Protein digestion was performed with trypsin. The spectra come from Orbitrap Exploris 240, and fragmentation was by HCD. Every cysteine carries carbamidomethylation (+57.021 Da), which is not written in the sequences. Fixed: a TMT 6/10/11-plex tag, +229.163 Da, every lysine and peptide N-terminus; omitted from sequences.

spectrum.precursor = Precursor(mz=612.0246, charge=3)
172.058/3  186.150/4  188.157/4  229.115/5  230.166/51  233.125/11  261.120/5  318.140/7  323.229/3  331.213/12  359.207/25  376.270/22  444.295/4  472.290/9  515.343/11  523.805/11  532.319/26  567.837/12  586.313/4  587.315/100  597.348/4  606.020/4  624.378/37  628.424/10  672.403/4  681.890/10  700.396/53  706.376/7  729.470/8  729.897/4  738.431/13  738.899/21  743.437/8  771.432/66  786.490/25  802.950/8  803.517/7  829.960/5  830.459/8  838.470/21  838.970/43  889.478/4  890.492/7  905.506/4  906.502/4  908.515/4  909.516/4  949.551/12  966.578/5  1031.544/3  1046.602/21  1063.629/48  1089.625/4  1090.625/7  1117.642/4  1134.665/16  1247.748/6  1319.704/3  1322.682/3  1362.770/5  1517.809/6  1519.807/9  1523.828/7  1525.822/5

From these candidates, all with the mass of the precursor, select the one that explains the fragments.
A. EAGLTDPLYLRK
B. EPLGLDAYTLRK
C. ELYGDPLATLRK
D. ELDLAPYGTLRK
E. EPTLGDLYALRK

D
Matched b and y ions by option: 5 for A, 5 for B, 8 for C, 20 for D and 5 for E.

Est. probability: 0.99
Assignments:
229.115: int(LD)
230.166: intact tag
233.125: int(PY-CO)
261.120: int(PY)
318.140: int(PYG)
323.229: y3²⁺
331.213: a1
359.207: b1
376.270: y1
444.295: a2
472.290: b2
515.343: y2-NH3
523.805: y7-NH3²⁺
532.319: y7²⁺
567.837: y8²⁺
587.315: b3
606.020: precursor-H2O³⁺
624.378: y9²⁺
628.424: y3-NH3
672.403: a4
681.890: y10²⁺
700.396: b4
729.470: y4-NH3
729.897: b11²⁺
738.431: y11²⁺
743.437: a5
771.432: b5
786.490: y5-NH3
803.517: y5
949.551: y6-NH3
966.578: y6
1031.544: b7
1046.602: y7-NH3
1063.629: y7
1117.642: y8-NH3
1134.665: y8
1247.748: y9
1362.770: y10